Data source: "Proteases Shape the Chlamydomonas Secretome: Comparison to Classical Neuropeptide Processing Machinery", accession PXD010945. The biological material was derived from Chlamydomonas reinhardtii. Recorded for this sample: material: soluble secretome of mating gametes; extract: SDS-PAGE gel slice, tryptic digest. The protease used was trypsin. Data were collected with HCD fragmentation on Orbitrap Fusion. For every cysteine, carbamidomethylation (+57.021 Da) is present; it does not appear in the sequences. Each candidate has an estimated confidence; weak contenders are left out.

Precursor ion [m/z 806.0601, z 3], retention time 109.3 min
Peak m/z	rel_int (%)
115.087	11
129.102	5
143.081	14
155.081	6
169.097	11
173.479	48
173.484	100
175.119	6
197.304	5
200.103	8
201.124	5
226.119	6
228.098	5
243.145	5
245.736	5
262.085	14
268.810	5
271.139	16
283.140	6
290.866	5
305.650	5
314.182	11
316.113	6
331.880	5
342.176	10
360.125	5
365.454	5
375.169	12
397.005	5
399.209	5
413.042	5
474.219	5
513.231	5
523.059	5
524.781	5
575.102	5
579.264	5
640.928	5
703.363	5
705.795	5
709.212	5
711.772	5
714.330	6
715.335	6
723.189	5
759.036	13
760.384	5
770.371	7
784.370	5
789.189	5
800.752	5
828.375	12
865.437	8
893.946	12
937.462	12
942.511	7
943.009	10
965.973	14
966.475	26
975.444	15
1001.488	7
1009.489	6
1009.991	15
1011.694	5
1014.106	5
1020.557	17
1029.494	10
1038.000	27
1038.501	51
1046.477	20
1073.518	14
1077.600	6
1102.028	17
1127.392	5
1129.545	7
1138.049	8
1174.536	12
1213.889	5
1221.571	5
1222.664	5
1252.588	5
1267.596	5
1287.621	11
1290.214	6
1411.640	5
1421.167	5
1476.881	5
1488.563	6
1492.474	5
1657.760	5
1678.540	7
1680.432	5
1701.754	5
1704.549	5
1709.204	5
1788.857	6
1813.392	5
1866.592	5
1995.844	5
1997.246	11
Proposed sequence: AAAGAGSGSGSEILLQAFNWESHR
Confidence: 99%
Calculated mass: 2415.1567 Da | Mass error: +0.7 ppm | Explained intensity: 39% | Protein: Alpha-amylase (CHLRE_08g362450v5, A0A2K3DGK5) | Position in protein: 296-319 | Residues the ladder does not order: S11-L14, W20-E21, S22-H23
Annotation:
a2: 115.087
b2: 143.081
y1: 175.119
int(AAG): 200.103
a4: 243.145
b4: 271.139
a5: 314.182
b5: 342.176
y3: 399.209
y9-NH3 2+: 579.264
y5: 714.330
y6: 828.375
y14 2+: 865.437
y15 2+: 893.946
y16 2+: 937.462
y17 2+: 965.973
y17 2+ isotope: 966.475
y7: 975.444
y18 2+: 1009.489
y19-NH3 2+: 1029.494
y19 2+: 1038.000
y19 2+ isotope: 1038.501
y8: 1046.477
y20 2+: 1073.518
y21 2+: 1102.028
b14: 1129.545
y9: 1174.536
y10: 1287.621